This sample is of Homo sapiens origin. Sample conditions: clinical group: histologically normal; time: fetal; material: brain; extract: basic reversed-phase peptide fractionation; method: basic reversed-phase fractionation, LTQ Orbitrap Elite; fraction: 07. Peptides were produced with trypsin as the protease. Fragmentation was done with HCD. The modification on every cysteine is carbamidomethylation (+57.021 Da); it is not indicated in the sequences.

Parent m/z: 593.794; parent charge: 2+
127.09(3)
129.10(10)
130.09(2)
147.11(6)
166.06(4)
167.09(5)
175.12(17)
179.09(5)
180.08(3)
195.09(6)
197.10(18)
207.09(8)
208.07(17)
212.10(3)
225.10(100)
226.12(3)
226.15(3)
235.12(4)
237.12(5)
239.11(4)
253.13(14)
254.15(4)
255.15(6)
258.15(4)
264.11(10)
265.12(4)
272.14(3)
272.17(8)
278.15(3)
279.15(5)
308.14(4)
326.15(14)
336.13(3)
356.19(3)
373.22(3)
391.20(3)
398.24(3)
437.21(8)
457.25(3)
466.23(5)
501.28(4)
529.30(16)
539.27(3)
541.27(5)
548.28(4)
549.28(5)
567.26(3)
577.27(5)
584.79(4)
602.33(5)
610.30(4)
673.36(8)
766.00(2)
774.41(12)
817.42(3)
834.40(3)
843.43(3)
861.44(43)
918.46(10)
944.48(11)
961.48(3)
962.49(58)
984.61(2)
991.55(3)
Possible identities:
1. SHTSTATQTPR: 0.99
Modified residues: none
Elemental formula: C47H79N17O19
Calculated mass: 1185.5738 Da
Taxon: Homo sapiens
Stretches of unproven order: S1-H2
Peaks accounted for: 175.12: y1 | 197.10: a2 | 207.09: b2-H2O | 225.10: b2 | 239.11: internal HT | 255.15: y2-NH3 | 272.17: y2 | 308.14: b3-H2O | 326.15: b3 | 356.19: y3-NH3 | 373.22: y3 | 501.28: y4 | 541.27: y10-H2O²⁺ | 567.26: b6-H2O | 584.79: parent-H2O²⁺ | 602.33: y5 | 673.36: y6 | 774.41: y7 | 843.43: y8-H2O | 861.44: y8 | 944.48: y9-H2O | 962.49: y9